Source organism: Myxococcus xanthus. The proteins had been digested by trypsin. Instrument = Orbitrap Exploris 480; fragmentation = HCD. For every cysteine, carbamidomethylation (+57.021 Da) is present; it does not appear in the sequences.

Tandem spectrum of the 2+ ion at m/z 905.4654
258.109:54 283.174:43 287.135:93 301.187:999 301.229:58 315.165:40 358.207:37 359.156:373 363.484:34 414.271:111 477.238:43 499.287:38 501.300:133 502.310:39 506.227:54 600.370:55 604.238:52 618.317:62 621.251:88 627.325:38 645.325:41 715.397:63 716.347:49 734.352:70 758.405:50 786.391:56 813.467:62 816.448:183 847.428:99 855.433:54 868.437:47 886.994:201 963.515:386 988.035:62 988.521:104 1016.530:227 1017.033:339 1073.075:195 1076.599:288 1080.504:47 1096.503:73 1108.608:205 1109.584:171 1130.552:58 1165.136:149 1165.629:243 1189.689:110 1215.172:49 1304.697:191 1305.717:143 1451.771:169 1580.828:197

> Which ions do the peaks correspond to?
301.187 y3
414.271 y4
501.300 y5
600.370 y6
715.397 y7
816.448 y8
963.515 y9
1076.599 y10
1189.689 y11
1304.697 y12
1451.771 y13
1580.828 y14
359.156 b3
506.227 b4
621.251 b5
847.428 b7
283.174 y3-H2O
258.109 int QE
477.238 int LFTD

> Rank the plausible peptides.
TQEFDLLFTDVSLPGK [very strong, 99%]